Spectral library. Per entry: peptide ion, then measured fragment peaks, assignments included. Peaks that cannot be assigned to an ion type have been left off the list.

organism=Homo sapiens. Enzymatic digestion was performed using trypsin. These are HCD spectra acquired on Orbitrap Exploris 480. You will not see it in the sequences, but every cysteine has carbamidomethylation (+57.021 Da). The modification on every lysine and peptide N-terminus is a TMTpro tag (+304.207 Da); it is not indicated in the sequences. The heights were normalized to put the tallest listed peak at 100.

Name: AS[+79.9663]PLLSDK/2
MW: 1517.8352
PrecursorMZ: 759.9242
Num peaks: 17
305.2145 44 cleaved tag
348.2563 11 a1
376.2520 27 b1
445.2733 95 b2-H3PO4
451.3200 66 y1
542.3260 11 b3-H3PO4
566.3475 16 y2
653.3793 48 y3
655.4102 22 b4-H3PO4
710.9412 100 p-H3PO4(2+)
753.3862 8 b4
766.4631 26 y4
768.4941 23 b5-H3PO4
855.5271 18 b6-H3PO4
970.5536 23 b7-H3PO4
976.6003 50 y6
1045.6217 10 y7-H3PO4
How sure: 99%

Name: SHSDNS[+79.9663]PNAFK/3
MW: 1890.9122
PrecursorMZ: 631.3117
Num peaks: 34
110.0713 17 imm(H)
120.0808 8 imm(F)
184.1083 7 internal PN-CO
212.1030 20 internal PN
265.1565 17 b2(2+)
283.1403 12 internal PNA
305.2146 21 cleaved tag
308.6726 13 b3(2+)
357.1804 9 b4-H2O(2+)
366.1858 31 b4(2+)
392.2465 29 b1
414.2019 12 b5-H2O(2+)
423.2074 22 b5(2+)
451.3200 100 y1
457.7181 62 b6-H3PO4(2+)
501.3110 12 a2
506.2448 9 b7-H3PO4(2+)
511.2945 6 b2-H2O
529.3055 33 b2
563.2658 25 b8-H3PO4(2+)
588.3415 5 a3
598.3885 87 y2
598.7850 9 b9-H3PO4(2+)
612.2526 5 b8(2+)
616.3373 13 b3
669.4257 58 y3
731.3640 36 b4
766.4424 9 y4-NH3
783.4681 27 y4
827.3953 8 b5-H2O
845.4072 47 b5
863.4961 7 y5-NH3
880.5219 24 y5
914.4288 30 b6-H3PO4
How sure: 99%

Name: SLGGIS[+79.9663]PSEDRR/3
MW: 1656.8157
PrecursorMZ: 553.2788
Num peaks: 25
112.0870 15 imm(R-NH3)
166.1139 60 y2(2+)
175.1192 55 y1
223.6273 12 y3(2+)
305.2146 6 cleaved tag
313.2087 6 y2-H2O
314.1936 10 y2-NH3
331.2204 31 y2
380.1911 29 y6(2+)
392.2465 21 b1
414.7009 6 y7-H3PO4(2+)
499.7543 5 y9-H3PO4(2+)
505.3326 10 b2
520.6202 100 p-H3PO4(3+)
528.2657 6 y10-H3PO4(2+)
558.2633 5 y4-NH3
562.3528 18 b3
584.8074 7 y11-H3PO4(2+)
644.3118 4 y5-H2O
645.2963 14 y5-NH3
704.4629 4 a5
732.4563 6 b5
801.4786 14 b6-H3PO4
1055.5255 6 y10-H3PO4
1229.6270 9 b10-H3PO4
How sure: 99%

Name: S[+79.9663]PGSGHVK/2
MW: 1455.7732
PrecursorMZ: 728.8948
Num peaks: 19
110.0714 7 imm(H)
305.2146 11 cleaved tag
436.1947 4 internal PGSGH
451.3202 36 y1
493.2917 4 y7(2+)
535.2618 4 internal PGSGHV
550.3885 22 y2
615.3414 3 b4-H3PO4
672.3636 4 b5-H3PO4
679.9058 100 p-H3PO4(2+)
687.4478 10 y3
720.3818 3 p-NH3(2+)
744.4685 10 y4
809.4229 15 b6-H3PO4
831.5089 6 y5
888.5215 7 y6
908.4918 10 b7-H3PO4
967.5724 4 y7-H2O
985.5760 43 y7
How sure: 99%

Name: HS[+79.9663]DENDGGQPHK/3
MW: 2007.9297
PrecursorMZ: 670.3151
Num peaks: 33
110.0712 21 imm(H)
207.1236 13 internal PH-CO
235.1187 21 internal PH
294.6929 62 y2(2+)
305.2145 20 cleaved tag
313.6642 12 b3-H3PO4(2+)
343.2193 54 y3(2+)
378.1867 8 b4-H3PO4(2+)
398.7377 6 y4-NH3(2+)
414.2795 11 a1
435.2076 9 b5-H3PO4(2+)
442.2724 26 b1
451.3198 100 y1
455.7566 6 y6-NH3(2+)
464.2699 13 y6(2+)
484.1985 8 b5(2+)
492.7204 24 b6-H3PO4(2+)
511.2952 7 b2-H3PO4
521.2307 18 b7-H3PO4(2+)
541.7093 11 b6(2+)
549.7430 19 b8-H3PO4(2+)
570.2205 6 b7(2+)
588.3787 56 y2
613.7705 7 b9-H3PO4(2+)
626.3203 15 b3-H3PO4
637.6557 22 p-H3PO4(3+)
685.4312 88 y3
755.3646 7 b4-H3PO4
869.4066 13 b5-H3PO4
927.5374 6 y6
984.4391 26 b6-H3PO4
1098.4780 17 b8-H3PO4
1226.5398 25 b9-H3PO4
How sure: 99%